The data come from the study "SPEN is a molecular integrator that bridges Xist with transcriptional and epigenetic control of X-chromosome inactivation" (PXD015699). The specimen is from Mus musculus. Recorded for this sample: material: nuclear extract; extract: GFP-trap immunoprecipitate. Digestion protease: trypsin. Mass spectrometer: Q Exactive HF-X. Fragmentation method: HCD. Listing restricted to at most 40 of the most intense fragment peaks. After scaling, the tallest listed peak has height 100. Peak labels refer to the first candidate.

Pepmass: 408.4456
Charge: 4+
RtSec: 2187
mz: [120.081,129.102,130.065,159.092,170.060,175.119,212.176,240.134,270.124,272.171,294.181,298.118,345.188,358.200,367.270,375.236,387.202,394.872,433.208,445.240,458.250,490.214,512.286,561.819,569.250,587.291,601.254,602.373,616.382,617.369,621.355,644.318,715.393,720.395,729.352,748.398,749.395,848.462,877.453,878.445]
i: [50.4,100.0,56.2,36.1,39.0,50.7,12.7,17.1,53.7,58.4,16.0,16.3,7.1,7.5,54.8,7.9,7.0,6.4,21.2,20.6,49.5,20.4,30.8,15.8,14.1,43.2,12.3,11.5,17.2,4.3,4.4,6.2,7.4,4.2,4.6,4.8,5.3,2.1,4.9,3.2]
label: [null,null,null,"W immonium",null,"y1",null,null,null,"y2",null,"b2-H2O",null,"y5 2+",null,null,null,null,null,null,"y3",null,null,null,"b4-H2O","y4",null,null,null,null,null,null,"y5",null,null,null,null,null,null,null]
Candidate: EWDREAEKEWPR
Certainty: good
Mods: none
Share of listed intensity explained: 31%
Cleavages seen: 5 of 11
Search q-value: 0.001
From protein: Zinc finger CCCH domain-containing protein 13 (Zc3h13, E9Q784)
Precursor neutral mass: 1629.753 Da